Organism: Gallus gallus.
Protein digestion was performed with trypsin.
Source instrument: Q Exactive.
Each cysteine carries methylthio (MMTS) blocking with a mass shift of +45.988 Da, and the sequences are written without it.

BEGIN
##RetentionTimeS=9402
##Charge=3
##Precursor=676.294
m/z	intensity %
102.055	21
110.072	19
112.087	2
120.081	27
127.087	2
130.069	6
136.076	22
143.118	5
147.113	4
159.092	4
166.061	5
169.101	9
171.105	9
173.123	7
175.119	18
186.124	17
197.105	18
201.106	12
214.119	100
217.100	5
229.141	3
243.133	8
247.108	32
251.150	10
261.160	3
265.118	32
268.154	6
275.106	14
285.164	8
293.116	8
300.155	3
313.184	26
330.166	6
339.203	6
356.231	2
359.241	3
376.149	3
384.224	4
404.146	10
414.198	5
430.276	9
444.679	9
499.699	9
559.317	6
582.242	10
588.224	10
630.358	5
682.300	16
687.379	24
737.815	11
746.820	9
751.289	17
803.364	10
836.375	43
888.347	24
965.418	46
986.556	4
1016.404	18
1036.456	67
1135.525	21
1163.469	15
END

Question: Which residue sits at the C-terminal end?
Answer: Arginine, written R.

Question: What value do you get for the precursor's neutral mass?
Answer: By the relation M = (m/z − 1.00728) × 3, M is 2025.860 Da.

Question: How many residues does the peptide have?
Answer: Its length is 15 residues.

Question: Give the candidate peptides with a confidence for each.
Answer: EYELESLFQHYCYTR
Certainty: 0.99
Next best: none close

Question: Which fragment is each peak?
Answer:
102.055  a1
110.072  immonium H
112.087  immonium R-NH3
120.081  immonium F
136.076  immonium Y
175.119  y1
265.118  a2
293.116  b2
330.166  internal-LES
376.149  y5^2
404.146  b3-H2O
444.679  y6^2
499.699  y7-H2O^2
582.242  y8^2
588.224  y4
682.300  y10^2
737.815  y11-H2O^2
746.820  y11^2
751.289  y5
803.364  y12^2
888.347  y6
1016.404  y7
1163.469  y8
Another precursor seems to contribute: VNVAECGAEALAR [z=2] - b2 214.119, b3 313.184, y3 359.241, b4 384.224, y4 430.276, y5 559.317, y6 630.358, y7 687.379, y8 836.375, y9 965.418, y10 1036.456, y11 1135.525